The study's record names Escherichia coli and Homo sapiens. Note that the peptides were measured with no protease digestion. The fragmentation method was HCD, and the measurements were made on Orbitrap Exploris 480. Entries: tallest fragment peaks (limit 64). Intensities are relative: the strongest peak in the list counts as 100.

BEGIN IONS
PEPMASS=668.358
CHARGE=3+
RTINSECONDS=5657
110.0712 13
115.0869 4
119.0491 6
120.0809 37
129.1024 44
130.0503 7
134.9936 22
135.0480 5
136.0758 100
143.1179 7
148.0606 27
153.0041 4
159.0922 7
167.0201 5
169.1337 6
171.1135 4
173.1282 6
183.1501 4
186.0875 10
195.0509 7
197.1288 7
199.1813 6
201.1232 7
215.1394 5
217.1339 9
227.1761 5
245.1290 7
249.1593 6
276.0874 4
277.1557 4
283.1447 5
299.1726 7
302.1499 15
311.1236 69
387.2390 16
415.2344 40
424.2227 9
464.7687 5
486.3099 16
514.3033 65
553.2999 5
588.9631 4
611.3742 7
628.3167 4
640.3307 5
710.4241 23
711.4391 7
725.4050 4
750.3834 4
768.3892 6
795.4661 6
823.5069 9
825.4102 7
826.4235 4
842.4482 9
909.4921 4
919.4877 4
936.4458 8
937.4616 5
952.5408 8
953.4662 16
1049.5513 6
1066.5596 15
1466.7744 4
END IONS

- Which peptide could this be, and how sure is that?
  PFGLVPVLENSQGQLIYE 99%

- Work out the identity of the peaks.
  imm(Y) (136.0758) | y2 (311.1236) | b5 (514.3033) | b4 (415.2344) | imm(F) (120.0809) | y1 (148.0606) | b7 (710.4241) | a5 (486.3099) | a4 (387.2390) | b3 (302.1499) | int(QG) (186.0875) | a2 (217.1339) | b8 (823.5069) | b2 (245.1290) | int(VP) (197.1288) | int(GL-28) (143.1179) | y1-18 (130.0503) | int(GQL) (299.1726) | int(VP-28) (169.1337) | int(IY-28) (249.1593) | int(LI-28) (199.1813) | int(LI) (227.1761) | int(PVLEN) (553.2999) | int(PVLENS) (640.3307) | y8 (937.4616) | b14 (1466.7744) | int(GL) (171.1135) | int(IY) (277.1557)